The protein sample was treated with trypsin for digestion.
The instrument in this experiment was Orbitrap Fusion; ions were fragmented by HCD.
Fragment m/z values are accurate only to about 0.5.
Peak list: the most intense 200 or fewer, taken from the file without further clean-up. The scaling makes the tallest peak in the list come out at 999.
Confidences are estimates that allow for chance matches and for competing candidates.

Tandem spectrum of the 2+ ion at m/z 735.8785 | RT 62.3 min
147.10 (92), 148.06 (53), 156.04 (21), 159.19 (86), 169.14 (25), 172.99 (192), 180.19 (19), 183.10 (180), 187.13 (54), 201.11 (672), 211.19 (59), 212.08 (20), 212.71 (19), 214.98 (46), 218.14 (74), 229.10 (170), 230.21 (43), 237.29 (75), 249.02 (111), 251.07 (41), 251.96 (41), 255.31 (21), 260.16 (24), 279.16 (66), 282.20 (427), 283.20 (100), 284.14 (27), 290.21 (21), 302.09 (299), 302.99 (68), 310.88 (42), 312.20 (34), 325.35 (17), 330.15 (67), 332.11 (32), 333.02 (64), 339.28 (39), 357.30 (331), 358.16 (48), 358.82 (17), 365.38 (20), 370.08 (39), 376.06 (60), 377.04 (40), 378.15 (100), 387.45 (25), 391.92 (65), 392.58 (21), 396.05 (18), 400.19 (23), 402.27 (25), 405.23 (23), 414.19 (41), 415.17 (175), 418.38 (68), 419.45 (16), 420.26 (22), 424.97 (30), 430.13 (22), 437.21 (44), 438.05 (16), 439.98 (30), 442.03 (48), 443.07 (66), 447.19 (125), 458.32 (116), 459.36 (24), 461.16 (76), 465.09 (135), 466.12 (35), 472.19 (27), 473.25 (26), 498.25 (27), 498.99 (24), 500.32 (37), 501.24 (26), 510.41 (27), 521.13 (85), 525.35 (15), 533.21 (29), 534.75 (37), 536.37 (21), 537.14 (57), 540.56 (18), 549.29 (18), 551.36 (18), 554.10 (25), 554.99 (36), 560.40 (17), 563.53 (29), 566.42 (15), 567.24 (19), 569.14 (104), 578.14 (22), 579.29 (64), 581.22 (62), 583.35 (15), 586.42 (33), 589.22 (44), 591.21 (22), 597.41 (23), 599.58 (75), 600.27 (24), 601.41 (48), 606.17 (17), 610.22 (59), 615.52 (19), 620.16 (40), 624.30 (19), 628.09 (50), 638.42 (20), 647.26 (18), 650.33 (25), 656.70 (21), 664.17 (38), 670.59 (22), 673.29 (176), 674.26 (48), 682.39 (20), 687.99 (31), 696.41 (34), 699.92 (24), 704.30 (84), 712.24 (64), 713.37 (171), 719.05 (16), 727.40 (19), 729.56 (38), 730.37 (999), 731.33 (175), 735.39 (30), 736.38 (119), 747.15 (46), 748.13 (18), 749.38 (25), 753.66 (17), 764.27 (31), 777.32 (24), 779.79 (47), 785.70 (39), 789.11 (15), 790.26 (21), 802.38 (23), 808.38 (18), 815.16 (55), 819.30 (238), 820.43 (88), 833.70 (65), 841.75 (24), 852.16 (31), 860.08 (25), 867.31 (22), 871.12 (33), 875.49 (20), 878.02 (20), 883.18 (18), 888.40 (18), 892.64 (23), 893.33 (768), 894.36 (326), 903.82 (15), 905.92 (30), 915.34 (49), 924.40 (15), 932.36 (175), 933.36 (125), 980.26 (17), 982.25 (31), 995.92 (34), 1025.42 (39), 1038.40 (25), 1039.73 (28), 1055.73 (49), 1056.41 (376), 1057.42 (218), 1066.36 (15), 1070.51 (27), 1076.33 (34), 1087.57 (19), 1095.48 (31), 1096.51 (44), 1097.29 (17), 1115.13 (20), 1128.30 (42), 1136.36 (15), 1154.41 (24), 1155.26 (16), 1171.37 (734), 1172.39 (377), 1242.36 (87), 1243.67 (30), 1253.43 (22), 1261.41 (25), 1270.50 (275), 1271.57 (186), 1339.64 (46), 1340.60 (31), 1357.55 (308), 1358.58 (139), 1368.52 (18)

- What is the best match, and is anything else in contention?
  ISVDYYGSQTPLK (firm, 99%)

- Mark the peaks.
  147.10 [y1]; 172.99 [a2]; 183.10 [b2-H2O]; 201.11 [b2]; 260.16 [y2]; 282.20 [b3-H2O]; 357.30 [y3]; 358.16 [y3 isotope]; 415.17 [b4]; 447.19 [y8²⁺]; 458.32 [y4]; 459.36 [y4 isotope]; 569.14 [y5-NH3]; 578.14 [b5]; 673.29 [y6]; 674.26 [y6 isotope]; 730.37 [y7]; 731.33 [y7 isotope]; 867.31 [b8-H2O]; 893.33 [y8]; 894.36 [y8 isotope]; 1038.40 [y9-H2O]; 1056.41 [y9]; 1057.42 [y9 isotope]; 1154.41 [y10-NH3]; 1155.26 [y10-NH3 isotope]; 1171.37 [y10]; 1172.39 [y10 isotope]; 1270.50 [y11]; 1271.57 [y11 isotope]; 1357.55 [y12]; 1358.58 [y12 isotope]

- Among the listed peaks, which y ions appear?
  y1, y2, y3, y4, y6, y7, y8, y9, y10, y11 and y12.

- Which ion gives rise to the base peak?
  The peak at m/z 730.37 belongs to y7, i.e. the last 7 residues (GSQTPLK), charge 1+.

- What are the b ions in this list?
  b2, b4 and b5.

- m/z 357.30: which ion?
  The ion observed at m/z 357.30 is y3. It represents the last 3 residues (PLK), charge 1+.